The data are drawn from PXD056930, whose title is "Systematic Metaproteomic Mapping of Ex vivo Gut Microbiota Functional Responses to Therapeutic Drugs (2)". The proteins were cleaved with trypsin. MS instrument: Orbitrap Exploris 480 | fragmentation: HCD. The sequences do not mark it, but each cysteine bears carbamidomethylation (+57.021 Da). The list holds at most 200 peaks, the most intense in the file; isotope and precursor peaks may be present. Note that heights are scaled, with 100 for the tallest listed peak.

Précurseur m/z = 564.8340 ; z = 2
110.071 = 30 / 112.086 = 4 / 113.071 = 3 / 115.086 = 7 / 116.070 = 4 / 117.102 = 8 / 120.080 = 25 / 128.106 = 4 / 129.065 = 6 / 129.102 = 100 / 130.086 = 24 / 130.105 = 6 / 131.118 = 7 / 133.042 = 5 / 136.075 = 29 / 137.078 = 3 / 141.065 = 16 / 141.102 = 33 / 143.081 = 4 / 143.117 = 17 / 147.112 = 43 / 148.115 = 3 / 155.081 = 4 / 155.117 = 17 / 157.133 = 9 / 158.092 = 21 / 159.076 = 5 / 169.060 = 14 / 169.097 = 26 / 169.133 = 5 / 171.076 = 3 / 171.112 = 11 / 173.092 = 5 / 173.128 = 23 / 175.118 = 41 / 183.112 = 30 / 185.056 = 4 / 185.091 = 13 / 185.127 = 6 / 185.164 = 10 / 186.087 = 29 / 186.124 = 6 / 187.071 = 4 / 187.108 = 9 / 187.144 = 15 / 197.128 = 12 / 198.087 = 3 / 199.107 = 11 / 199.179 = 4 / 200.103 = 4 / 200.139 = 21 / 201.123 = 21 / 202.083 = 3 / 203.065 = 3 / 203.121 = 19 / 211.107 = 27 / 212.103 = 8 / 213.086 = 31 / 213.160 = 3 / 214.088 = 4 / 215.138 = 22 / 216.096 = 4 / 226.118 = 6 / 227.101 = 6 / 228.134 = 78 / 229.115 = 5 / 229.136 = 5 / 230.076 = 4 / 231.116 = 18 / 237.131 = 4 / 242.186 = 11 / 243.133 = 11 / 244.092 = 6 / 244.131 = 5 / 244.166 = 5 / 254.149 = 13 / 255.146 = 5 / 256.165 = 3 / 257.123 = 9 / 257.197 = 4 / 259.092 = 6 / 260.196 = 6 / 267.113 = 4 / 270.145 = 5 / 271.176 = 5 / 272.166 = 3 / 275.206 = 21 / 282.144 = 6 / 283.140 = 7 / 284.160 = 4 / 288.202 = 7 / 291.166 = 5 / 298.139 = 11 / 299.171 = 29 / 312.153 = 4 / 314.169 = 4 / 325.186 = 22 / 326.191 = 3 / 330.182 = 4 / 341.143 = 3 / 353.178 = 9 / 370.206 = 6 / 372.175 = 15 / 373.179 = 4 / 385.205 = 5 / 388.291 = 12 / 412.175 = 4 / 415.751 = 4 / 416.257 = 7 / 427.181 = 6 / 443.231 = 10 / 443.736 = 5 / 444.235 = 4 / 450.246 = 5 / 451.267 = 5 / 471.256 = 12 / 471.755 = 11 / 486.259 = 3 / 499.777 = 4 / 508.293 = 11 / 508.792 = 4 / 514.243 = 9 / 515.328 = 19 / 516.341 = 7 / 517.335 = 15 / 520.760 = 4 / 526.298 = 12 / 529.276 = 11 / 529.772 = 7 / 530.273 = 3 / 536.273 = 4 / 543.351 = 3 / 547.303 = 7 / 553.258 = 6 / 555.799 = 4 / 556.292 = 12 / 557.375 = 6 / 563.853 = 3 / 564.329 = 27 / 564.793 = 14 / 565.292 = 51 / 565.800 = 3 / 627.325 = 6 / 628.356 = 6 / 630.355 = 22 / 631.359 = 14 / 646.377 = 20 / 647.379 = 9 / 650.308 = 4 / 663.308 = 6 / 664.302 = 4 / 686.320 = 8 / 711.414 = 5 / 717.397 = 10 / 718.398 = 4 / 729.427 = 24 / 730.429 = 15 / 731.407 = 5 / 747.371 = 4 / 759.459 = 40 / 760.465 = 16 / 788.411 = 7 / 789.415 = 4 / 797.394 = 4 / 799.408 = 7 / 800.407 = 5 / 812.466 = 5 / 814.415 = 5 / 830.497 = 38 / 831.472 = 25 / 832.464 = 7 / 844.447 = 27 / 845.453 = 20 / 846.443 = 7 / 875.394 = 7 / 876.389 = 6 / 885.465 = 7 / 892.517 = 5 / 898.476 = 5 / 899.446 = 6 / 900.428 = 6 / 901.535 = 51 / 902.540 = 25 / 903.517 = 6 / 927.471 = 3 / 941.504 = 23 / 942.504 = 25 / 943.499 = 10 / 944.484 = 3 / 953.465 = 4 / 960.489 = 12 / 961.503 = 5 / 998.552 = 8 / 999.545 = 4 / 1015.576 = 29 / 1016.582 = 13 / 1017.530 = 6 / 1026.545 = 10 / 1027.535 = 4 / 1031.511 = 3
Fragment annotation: y1+ +K at 147.112 | y2+ +K at 275.206 | y3+ +L at 388.291 | y4+ +E at 517.335 | y5+ +E at 646.377 | y6+ +L at 759.459 | y7+ +A at 830.497 | y7++ at 415.751 | y8+ +A at 901.535 | y8++ at 451.267 | y9+ +N at 1015.576 | y9++ at 508.293 | b2+ +LN at 228.134 | b3+ +A at 299.171 | b4+ +A at 370.206 | y1-H2O+ at 129.102 | y1-NH3+ at 130.086 | y2-H2O+ at 257.197 | y9-NH3+ at 998.552 | y9-NH3++ at 499.777 | b2-NH3+ at 211.107 | b3-NH3+ at 282.144 | b4-NH3+ at 353.178 | a2+ at 200.139 | a3+ at 271.176 | internal AAL at 256.165 | internal NAA at 257.123 | internal ALE at 314.169 | internal LEE at 372.175 | internal AALE at 385.205 | y1-H2O+ isotope at 130.105 | y1+ isotope at 148.115 | b2+ isotope at 229.136 | internal LEE isotope at 373.179 | y9++ isotope at 508.792 | y5+ isotope at 647.379 | y6+ isotope at 760.465 | y8+ isotope at 902.540 | y9+ isotope at 1016.582
Top candidate: LNAALEELKK
Probability correct: 99%
Other candidates: -
Modifications: none | Elemental formula: C50H89N13O16 | Calculated monoisotopic mass: 1127.6550 Da | Share of listed intensity explained: 32% | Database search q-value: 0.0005 | Residues the ladder does not order: none